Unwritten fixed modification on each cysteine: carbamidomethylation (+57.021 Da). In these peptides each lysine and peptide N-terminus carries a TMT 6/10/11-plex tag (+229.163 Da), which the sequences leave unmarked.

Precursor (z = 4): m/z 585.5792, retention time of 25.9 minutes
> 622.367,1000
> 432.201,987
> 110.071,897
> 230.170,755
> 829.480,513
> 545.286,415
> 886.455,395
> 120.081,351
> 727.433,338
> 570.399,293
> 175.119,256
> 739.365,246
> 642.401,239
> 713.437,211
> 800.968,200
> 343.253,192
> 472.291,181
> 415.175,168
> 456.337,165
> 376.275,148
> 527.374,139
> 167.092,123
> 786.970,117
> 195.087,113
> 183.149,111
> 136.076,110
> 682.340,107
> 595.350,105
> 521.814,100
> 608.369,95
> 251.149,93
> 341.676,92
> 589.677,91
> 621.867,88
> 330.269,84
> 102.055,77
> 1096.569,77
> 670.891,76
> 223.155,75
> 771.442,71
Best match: ILADEDKPLFGHLPCR
ID confidence: 99%
Other candidates: none
Modifications: only the fixed ones
Theoretical neutral mass: 2338.2873 Da
Mass error: +0.2 ppm
Matched intensity: 78%
Cleavages seen: 13 of 15
Measured neutral mass: 2338.288 Da
Residues whose order the peaks leave open: D6-K7, P14-C15
Annotated peaks:
y1: 175.119
y3: 432.201
y4: 545.286
y5: 682.340
y5++: 341.676
y6: 739.365
y9: 1096.569
b1: 343.253
b2: 456.337
b3: 527.374
b4: 642.401
b5: 771.442
b7++: 622.367
b8++: 670.891
b9++: 727.433
b10++: 800.968
b11++: 829.480
y3-NH3: 415.175
internal GH-CO: 167.092
internal GH: 195.087
internal HL-CO: 223.155
internal HL: 251.149
immonium E: 102.055
immonium H: 110.071
immonium F: 120.081
whole tag: 230.170

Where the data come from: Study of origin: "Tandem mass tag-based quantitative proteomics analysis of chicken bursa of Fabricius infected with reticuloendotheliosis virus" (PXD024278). Sample species: Gallus gallus. Bursa ground in liquid nitrogen, TCA/acetone precipitation, SDS lysis, trypsin digestion, TMT labelling and pooling, high-pH reversed-phase fractionation into 6 fractions; nanoLC (EASY-nLC 1000) Q Exactive Plus DDA. Sample conditions: strain: specific-pathogen-free chicken; material: bursa of Fabricius; fraction: 5. Cleaved with trypsin. Instrument and fragmentation method: Q Exactive Plus, HCD.